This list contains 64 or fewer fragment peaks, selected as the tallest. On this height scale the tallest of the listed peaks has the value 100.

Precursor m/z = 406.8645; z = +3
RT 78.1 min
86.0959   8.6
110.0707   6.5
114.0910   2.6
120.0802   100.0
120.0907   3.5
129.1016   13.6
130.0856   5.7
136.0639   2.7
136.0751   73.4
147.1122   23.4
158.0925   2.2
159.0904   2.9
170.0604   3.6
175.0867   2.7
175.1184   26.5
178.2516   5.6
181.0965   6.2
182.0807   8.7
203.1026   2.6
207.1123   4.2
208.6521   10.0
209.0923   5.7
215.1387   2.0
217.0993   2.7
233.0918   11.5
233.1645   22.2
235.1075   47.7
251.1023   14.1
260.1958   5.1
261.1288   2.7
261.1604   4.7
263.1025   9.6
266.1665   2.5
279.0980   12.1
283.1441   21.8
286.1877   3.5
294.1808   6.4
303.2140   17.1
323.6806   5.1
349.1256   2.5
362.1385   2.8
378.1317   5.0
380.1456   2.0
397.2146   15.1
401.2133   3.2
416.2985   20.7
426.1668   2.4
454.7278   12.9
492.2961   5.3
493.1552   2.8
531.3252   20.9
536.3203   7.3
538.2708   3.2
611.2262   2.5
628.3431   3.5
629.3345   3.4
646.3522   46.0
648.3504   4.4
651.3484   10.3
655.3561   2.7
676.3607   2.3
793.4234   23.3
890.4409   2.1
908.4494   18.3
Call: FYDFDDIKR (0.99)
Modifications: none
Monoisotopic mass: 1217.5717 Da
Precursor mass error: -0.0 ppm
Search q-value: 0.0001
Fragment matches:
Imm-L/I 86.0959
Imm-F 120.0802
Imm-Y 136.0751
y1-NH3 158.0925
y1 175.1184
y3²⁺ 208.6521
internal DF-CO 235.1075
internal YD-CO 251.1023
internal DF 263.1025
y4²⁺ 266.1665
internal YD 279.0980
a2 283.1441
y2-NH3 286.1877
y2 303.2140
y5²⁺ 323.6806
internal DFD 378.1317
y6²⁺ 397.2146
y3 416.2985
b3 426.1668
y7²⁺ 454.7278
internal DFDD 493.1552
y4 531.3252
y5-H2O 628.3431
y5 646.3522
y6 793.4234
y7-H2O 890.4409
y7 908.4494

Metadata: The sample: organism: Saccharomyces cerevisiae. The peptides come from proteins digested with trypsin. Fragmentation = HCD.